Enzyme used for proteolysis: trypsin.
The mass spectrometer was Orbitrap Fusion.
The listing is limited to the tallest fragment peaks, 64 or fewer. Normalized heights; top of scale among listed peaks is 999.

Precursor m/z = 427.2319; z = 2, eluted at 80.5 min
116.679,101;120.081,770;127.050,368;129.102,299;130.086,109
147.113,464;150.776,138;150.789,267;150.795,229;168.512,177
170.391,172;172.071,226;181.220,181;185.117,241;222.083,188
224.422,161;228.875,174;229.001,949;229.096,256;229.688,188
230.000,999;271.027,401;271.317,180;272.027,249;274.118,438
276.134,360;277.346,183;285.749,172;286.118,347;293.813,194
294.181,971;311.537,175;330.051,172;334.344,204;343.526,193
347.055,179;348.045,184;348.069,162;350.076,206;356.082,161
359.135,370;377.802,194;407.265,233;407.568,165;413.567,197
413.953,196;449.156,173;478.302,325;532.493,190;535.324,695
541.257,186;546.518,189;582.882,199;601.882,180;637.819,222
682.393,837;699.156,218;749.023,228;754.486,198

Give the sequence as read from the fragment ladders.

Precursor record: m/z 427.2319 | charge 2+ | neutral mass 852.449 Da.

y ladder, read from the C-terminal end, beginning with water plus a proton (19.018):
y1 147.113: +128.095 = K
y2 294.181: +147.068 = F
y3 407.265: +113.084 = L/I
y4 478.302: +71.037 = A
y5 535.324: +57.022 = G
y6 682.393: +147.069 = F
MH+ minus the last y ion: 171.06 = a gap that could be G + N

So far the sequence reads [171.06 Da]FGALFK, with masses in place of the unread parts. L is written for L/I.

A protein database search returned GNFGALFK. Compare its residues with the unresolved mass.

The gap of 171.06 is GN, calculated 171.064.
Calculated mass 852.449 Da; observed 852.449 Da.

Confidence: 0.99
Explained peaks:
147.113 → y1 +K
294.181 → y2 +F
407.265 → y3 +L
478.302 → y4 +A
535.324 → y5 +G
682.393 → y6 +F
172.071 → b2 +GN
129.102 → y1-H2O
130.086 → y1-NH3
359.135 → b4-NH3
276.134 → int. FGA
120.081 → F immonium